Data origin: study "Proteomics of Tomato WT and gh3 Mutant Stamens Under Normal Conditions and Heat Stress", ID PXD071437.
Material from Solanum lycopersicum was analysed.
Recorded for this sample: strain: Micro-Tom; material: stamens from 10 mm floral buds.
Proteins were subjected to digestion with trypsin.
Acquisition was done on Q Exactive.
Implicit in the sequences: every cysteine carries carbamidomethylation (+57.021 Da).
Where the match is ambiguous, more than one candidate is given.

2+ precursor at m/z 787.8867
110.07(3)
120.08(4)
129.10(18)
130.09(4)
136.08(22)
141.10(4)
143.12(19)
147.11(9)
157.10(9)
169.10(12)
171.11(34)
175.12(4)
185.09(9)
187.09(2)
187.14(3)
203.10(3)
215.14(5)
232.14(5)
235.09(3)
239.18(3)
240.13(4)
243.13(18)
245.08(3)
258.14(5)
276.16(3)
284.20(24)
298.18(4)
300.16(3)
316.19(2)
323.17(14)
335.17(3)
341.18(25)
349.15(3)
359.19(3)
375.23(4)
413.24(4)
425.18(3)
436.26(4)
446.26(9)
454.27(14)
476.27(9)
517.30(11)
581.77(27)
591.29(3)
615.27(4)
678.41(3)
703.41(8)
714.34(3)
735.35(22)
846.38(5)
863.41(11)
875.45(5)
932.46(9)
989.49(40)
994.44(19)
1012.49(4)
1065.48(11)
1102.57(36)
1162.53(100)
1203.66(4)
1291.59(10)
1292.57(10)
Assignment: AVLEPAMQGSDMIGR
Probability: 99%
Formula: C65H111N19O22S2
Calculated monoisotopic mass: 1573.7592 Da
Precursor error: -0.3 ppm
Matched intensity: 51%
Bonds covered: 11 of 14
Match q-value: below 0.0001
Observed mass: 1573.759 Da
Ion assignments: internal PA-CO 141.10 | a2 143.12 | internal PA 169.10 | b2 171.11 | y1 175.12 | internal LE-CO 215.14 | y2 232.14 | internal LE 243.13 | b3 284.20 | b4 413.24 | y4 476.27 | y11^2+ 581.77 | y5 591.29 | y7 735.35 | y8-NH3 846.38 | y8 863.41 | y9 994.44 | y10 1065.48 | y11 1162.53 | y12 1291.59